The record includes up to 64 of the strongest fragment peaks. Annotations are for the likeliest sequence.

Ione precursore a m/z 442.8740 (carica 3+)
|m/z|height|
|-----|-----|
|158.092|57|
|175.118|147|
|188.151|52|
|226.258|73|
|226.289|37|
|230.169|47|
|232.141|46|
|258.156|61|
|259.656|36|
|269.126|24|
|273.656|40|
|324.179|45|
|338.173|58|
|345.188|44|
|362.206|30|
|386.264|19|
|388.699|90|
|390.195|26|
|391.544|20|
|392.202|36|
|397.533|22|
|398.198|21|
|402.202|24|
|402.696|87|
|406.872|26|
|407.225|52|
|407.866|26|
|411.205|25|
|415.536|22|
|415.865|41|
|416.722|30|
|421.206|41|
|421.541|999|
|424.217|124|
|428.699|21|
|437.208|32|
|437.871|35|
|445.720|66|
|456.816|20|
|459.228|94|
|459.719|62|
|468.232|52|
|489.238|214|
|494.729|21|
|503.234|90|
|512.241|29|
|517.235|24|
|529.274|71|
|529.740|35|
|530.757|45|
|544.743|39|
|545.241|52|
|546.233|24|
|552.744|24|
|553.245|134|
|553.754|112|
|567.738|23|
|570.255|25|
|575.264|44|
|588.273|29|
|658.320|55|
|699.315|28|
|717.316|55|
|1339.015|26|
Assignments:
175.118: y1+ +R
390.195: b1+ +(+229.16)-C(+57.02)
273.656: b2++ +R
338.173: b3++ +E
402.696: b4++ +E
459.719: b5++ +N
503.234: b6++ +S
158.092: y1-NH3+
258.156: y2-CH4SO+
345.188: y3-CH4SO+
459.228: y4-CH4SO+
588.273: y5-CH4SO+
717.316: y6-CH4SO+
529.274: b2-NH3+
658.320: b3-NH3+
494.729: b6-NH3++
567.738: b7-H2O++
362.206: a1+
421.541: parent-CH4SO+++
230.169: tag ion
Best hit: (+229.16)-C(+57.02)REENSM(+15.99)R (99%)
Calculated monoisotopic mass: 1325.6019 Da
Error: -1.3 ppm
Matched intensity: 51%
Bonds covered: 7 of 7
Source protein: Leucine-rich repeat protein SHOC-2 (SHOC2, Q9UQ13)
Residues: 97-104
Taxon: Homo sapiens

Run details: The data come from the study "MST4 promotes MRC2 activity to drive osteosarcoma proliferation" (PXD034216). Sample origin: Homo sapiens. Recorded for this sample: strain: SaOS-2; material: osteosarcoma cells; tmt mix: MST4 overexpression and empty vector control, three replicates each. Digestion enzyme: trypsin. MS/MS on Orbitrap Fusion, fragmentation by HCD.